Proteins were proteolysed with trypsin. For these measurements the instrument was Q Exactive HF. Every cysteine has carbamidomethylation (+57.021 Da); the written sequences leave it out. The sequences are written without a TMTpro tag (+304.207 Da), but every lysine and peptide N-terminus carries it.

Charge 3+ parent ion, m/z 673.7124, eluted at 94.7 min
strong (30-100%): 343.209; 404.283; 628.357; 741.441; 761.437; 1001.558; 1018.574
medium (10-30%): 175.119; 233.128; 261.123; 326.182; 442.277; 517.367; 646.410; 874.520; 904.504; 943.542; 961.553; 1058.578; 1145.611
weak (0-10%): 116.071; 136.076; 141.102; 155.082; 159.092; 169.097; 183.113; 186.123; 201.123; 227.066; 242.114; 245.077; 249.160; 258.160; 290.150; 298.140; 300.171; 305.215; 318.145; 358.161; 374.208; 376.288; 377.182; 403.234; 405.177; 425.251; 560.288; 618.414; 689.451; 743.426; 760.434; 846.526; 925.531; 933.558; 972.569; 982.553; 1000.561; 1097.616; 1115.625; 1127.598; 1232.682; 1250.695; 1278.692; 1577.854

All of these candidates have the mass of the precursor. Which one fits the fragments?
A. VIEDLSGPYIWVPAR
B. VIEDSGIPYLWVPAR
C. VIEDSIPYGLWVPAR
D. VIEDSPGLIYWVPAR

Which one? A, VIEDLSGPYIWVPAR. Compare the matched b and y ions: 19 for A, 15 for B, 13 for C and 11 for D.

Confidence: very strong
Peak identities: 136.076 is imm(Y), 141.102 is internal-PA-CO, 155.082 is internal-GP, 159.092 is imm(W), 169.097 is internal-PA, 175.119 is y1, 183.113 is internal-LS-H2O, 201.123 is internal-LS, 227.066 is internal-ED-H2O, 233.128 is internal-PY-CO, 242.114 is internal-SGP, 245.077 is internal-ED, 261.123 is internal-PY, 300.171 is internal-IW, 305.215 is whole tag, 318.145 is internal-GPY, 326.182 is y3-NH3, 343.209 is y3, 358.161 is internal-IED, 374.208 is internal-PYI, 376.288 is a1, 404.283 is b1, 405.177 is internal-SGPY, 425.251 is y4-NH3, 442.277 is y4, 517.367 is b2, 560.288 is internal-PYIW, 618.414 is a3, 628.357 is y5, 646.410 is b3, 741.441 is y6, 743.426 is b4-H2O, 761.437 is b4, 846.526 is a5, 874.520 is b5, 904.504 is y7, 933.558 is a6, 943.542 is b6-H2O, 961.553 is b6, 1000.561 is b7-H2O, 1001.558 is y8, 1018.574 is b7, 1058.578 is y9, 1097.616 is b8-H2O, 1115.625 is b8, 1127.598 is y10-H2O, 1145.611 is y10, 1250.695 is a9, 1278.692 is b9, 1577.854 is b11